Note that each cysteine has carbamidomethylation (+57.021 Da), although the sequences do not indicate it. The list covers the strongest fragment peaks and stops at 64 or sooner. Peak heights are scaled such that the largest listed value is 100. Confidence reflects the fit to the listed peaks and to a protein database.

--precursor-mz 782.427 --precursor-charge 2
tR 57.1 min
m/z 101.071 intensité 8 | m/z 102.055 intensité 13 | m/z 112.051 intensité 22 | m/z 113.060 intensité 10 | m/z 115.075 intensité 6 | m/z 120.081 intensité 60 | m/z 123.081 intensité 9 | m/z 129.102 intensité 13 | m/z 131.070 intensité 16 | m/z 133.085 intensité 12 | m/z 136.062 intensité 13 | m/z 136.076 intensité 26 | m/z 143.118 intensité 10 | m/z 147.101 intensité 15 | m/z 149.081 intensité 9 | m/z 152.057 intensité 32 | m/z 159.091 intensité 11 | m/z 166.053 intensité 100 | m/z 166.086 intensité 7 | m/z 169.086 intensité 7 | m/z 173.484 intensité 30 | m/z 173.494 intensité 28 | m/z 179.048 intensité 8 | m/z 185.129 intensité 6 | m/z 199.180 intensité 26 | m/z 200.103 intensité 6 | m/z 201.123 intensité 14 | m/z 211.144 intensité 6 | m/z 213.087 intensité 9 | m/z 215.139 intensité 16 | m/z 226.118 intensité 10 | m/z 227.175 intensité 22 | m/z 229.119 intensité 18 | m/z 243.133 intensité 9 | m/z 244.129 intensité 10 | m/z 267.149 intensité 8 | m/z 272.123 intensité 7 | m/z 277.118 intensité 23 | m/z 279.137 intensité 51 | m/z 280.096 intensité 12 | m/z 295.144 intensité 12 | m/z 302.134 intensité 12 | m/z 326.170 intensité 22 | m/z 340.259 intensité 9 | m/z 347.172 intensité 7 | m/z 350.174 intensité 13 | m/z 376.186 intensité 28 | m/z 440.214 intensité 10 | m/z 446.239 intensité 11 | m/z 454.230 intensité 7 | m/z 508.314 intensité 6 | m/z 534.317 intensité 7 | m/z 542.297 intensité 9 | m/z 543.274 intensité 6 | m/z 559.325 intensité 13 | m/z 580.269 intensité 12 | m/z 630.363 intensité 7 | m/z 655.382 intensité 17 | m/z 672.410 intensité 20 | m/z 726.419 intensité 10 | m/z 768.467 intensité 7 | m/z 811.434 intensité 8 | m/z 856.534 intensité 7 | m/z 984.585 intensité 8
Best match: ILLANFLAQTEALM(ox)
Confidence: 0.99
Elemental formula: C71H118N16O21S | Calculated monoisotopic mass: 1562.8378 Da | Share of listed intensity explained: 42% | Backbone bonds with an ion: 8 of 13 | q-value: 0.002 | Specificity: one end was not made by the enzyme | Order not shown by the fragments: A4-F6, L7-A8, T10-E11
Ions assigned:
  101.071 imm. Q
  102.055 imm. E
  120.081 imm. F
  166.053 y1
  199.180 a2
  215.139 y2-CH4SO
  227.175 b2
  279.137 y2
  302.134 internal-TEA
  340.259 b3
  350.174 y3
  446.239 internal-LANF
  508.314 b5-NH3
  580.269 y5
  655.382 b6-NH3
  672.410 b6
  768.467 b7-NH3
  856.534 b8
  984.585 b9

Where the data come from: Organism(s): Homo sapiens. Protease: trypsin. Tandem mass spectra were obtained on Orbitrap Fusion by means of HCD fragmentation.